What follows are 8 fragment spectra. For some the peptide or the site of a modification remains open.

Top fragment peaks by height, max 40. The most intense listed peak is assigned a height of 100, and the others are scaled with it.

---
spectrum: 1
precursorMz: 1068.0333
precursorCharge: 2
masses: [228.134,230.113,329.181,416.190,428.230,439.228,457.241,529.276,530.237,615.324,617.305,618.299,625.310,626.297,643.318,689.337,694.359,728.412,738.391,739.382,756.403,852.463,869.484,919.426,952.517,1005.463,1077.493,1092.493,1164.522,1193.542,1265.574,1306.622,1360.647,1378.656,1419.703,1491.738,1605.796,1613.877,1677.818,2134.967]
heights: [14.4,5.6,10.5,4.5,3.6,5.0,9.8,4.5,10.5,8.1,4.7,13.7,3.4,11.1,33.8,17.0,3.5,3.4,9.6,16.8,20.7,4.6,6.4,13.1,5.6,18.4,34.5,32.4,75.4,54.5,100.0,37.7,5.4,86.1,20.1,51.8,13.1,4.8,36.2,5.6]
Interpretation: GARDPEHC[Carbamidomethyl]SVRLALDGAGPR isolated at M+1 (possible, 55%)
Matched peaks: b6 626.30, y8-H2O 738.39, y8-NH3 739.38, y8 756.40, y9-NH3 852.46, y9 869.48, b11 1265.57, b12-H2O 1360.65, b12 1378.66, y14-NH3 1491.74, b15 1677.82

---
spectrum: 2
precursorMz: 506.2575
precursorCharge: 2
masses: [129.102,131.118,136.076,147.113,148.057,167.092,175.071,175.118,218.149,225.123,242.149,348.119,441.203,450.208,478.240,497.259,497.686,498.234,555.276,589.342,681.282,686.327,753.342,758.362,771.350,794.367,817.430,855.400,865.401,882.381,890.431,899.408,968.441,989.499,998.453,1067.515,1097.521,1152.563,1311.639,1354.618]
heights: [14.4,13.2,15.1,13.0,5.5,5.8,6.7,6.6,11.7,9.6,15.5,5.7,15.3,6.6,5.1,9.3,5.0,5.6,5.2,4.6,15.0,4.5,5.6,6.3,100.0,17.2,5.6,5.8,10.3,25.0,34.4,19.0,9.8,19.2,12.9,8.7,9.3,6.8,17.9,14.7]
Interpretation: [Carbamidomethyl]-HEDELLAK (possible, 40%) or H[Carbamidomethyl]EDELLAK (unlikely, 30%)
Matched peaks, taking the likeliest candidate: y1-H2O 129.10, y1 147.11, a1 167.09, y2 218.15, b5 681.28, b6 794.37, y7 817.43, b7 865.40

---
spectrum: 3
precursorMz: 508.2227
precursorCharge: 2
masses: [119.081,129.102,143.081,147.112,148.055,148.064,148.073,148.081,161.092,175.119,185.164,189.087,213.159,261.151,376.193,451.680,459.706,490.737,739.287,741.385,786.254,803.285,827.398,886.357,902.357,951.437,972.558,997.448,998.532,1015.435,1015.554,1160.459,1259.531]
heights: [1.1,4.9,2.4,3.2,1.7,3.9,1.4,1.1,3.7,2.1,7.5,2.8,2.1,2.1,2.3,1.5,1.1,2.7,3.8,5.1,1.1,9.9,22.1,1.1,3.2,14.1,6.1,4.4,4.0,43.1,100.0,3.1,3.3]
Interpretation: LVEDM[Oxidation]ENK plus a sodium ion in place of a proton (+21.982 Da), site not determined (possible, 40%)
Matched peaks: y1-H2O 129.10, y1 147.11, a2 185.16, b2 213.16, y2 261.15, y7(2+) 451.68, y6-CH4SO 739.29, y6-NH3 786.25, y6 803.29, y7 902.36, precursor 1015.44

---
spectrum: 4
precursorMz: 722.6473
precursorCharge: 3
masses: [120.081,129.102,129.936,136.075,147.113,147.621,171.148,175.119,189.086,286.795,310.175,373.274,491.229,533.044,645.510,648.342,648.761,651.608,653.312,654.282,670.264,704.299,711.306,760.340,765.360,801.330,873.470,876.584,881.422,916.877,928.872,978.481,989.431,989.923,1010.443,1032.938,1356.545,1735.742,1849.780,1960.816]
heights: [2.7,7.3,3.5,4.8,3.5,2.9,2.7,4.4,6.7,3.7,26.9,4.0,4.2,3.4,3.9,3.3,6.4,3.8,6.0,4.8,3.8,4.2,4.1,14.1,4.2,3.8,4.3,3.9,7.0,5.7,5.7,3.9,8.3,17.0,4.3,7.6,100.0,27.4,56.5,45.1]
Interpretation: TSQNSELNNM[Oxidation]QDLVEDYK and a sodium ion in place of a proton (+21.982 Da), position not fixed by the fragments (possible, 40%)
Matched peaks: y1-H2O 129.10, imm Y 136.08, y1 147.11, b2 189.09, y2 310.18, y5 653.31, b7 760.34, y15-NH3(2+) 916.88, y16(2+) 989.43, y17(2+) 1032.94, y14 1735.74, y15 1849.78, y16-NH3 1960.82

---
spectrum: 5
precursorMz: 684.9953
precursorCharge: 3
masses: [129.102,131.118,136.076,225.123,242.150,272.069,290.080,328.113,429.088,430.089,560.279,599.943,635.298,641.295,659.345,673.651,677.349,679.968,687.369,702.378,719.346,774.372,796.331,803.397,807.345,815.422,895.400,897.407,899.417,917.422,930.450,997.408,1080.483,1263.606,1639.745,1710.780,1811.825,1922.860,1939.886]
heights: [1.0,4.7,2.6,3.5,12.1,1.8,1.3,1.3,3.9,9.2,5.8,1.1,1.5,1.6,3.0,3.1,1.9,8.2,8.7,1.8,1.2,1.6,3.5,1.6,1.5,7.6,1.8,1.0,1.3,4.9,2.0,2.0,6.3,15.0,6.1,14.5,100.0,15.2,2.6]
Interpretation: LQTASDESYKDPTNIQS[Formyl]K (unlikely, 20%) or LQTASDESYKDPT[Formyl]NIQSK (unlikely, 20%)
Matched peaks, taking the likeliest candidate: y1-H2O 129.10, imm Y 136.08, b2-NH3 225.12, b2 242.15, y12(2+) 719.35, y7 815.42, y16-H2O(2+) 897.41, y8 930.45, y14 1639.75, y15 1710.78, y16 1811.83, y17-NH3 1922.86, y17 1939.89

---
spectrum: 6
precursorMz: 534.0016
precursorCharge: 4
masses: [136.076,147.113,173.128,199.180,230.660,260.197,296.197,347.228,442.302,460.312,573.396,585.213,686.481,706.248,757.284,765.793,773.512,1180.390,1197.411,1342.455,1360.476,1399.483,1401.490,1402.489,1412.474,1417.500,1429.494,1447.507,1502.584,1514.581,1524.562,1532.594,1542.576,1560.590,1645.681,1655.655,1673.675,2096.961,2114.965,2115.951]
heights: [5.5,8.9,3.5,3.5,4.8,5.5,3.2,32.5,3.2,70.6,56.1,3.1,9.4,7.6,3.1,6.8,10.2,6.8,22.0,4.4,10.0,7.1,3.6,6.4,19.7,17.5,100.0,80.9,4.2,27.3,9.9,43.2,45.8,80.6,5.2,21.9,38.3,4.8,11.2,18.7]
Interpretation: QEIEC[Carbamidomethyl]QNQEYSLLLSIK and a calcium ion in place of two protons (+37.947 Da), position not fixed by the fragments (probable, 90%)
Matched peaks: imm Y 136.08, y1 147.11, y4(2+) 230.66, y2 260.20, y3 347.23, y4-H2O 442.30, y4 460.31, y5 573.40, y6 686.48, y7 773.51, b9-NH3 1180.39, b9 1197.41, b10-H2O 1342.46, b10 1360.48, b11-H2O 1429.49, b11 1447.51, a12 1532.59, b12-H2O 1542.58, b12 1560.59, a13 1645.68, b13-H2O 1655.66, b13 1673.68

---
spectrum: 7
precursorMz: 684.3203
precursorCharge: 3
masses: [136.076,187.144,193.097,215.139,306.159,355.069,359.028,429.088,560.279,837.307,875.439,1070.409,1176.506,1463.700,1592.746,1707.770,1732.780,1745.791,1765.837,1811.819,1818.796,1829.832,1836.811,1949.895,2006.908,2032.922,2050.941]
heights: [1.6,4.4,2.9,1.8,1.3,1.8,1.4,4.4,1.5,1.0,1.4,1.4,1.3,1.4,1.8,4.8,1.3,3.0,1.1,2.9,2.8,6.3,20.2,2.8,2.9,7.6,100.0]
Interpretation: TLEDEAKTHEAQIQEMR and a sodium ion in place of a proton (+21.982 Da), position not fixed by the fragments (possible, 40%)
Matched peaks: a2 187.14, b2 215.14, y2 306.16, y7 875.44, b10 1176.51, y13 1592.75, y14 1707.77, b15 1745.79, y15-H2O 1818.80, y15 1836.81, y16 1949.90, precursor 2050.94

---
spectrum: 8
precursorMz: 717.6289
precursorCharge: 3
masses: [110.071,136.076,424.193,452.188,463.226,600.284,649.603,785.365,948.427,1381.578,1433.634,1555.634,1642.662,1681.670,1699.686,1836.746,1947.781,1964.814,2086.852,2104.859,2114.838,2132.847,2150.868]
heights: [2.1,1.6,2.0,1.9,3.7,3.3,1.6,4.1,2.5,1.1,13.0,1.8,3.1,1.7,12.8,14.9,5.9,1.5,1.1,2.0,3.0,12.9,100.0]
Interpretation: GEQHGSSSGSS[Formyl]SSYGQHGSGSR (unlikely, 10%) or GEQHGSSSGSSS[Formyl]SYGQHGSGSR (unlikely, 10%) or GEQHGSSSGSSSS[Formyl]YGQHGSGSR (unlikely, 10%) or GEQHGSSSGS[Formyl]SSSYGQHGSGSR (unlikely, 10%)
Matched peaks, taking the likeliest candidate: imm H 110.07, imm Y 136.08, a4 424.19, b4 452.19, y5 463.23, y6 600.28, y8 785.37, y9 948.43, y14 1381.58, y16 1555.63, y17 1642.66, y18-H2O 1681.67, y18 1699.69, y19 1836.75, y20-NH3 1947.78, y20 1964.81, precursor 2150.87

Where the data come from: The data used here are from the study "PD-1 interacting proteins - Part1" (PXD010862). Species sampled: Mus musculus. The study identifies proteins interacting with the coinhibitory receptor PD-1 in primary mouse CD4+ effector T cells by affinity purification of endogenously Twin-Strep-tagged PD-1 followed by mass spectrometry. Cells from PD-1-OST knock-in mice and from wild-type control mice were left unstimulated or treated with pervanadate for 2, 5 or 15 min, in three independent biological replicates. Digestion of the proteins employed trypsin. What were the spectra measured on? Orbitrap Fusion Lumos. Fragments with a clear isotope pattern were recalculated as singly charged ions.